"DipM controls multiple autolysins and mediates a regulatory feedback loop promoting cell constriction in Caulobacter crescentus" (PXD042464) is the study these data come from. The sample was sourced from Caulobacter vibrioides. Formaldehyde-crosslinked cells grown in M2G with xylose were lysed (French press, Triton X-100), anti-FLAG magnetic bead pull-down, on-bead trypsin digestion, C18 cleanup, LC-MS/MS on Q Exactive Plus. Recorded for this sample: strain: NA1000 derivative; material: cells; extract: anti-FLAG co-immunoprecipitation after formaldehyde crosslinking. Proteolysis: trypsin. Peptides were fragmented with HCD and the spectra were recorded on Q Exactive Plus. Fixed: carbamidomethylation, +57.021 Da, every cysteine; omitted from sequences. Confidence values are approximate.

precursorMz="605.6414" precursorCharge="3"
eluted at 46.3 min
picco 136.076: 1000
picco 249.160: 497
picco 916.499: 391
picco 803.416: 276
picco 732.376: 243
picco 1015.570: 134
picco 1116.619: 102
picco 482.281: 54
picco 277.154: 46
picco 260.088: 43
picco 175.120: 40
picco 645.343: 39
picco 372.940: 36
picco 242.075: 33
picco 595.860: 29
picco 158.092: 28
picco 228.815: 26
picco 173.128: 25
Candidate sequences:
1) YLGSDYTVLASYGHIR (confident, 99%)
PTMs: none | Mass error: +1.4 ppm | Matched intensity: 96% | Bonds covered: 9 of 15 | Observed mass: 1813.902 Da | Stretches of unproven order: Y1-L2, G3-Y6, G13-I15
Peak annotations: Y immonium 136.076 | y1-NH3 158.092 | y1 175.120 | int. GSD-H2O 242.075 | a2 249.160 | int. GSD 260.088 | b2 277.154 | y4 482.281 | y5 645.343 | y6 732.376 | y7 803.416 | y8 916.499 | y9 1015.570 | y10 1116.619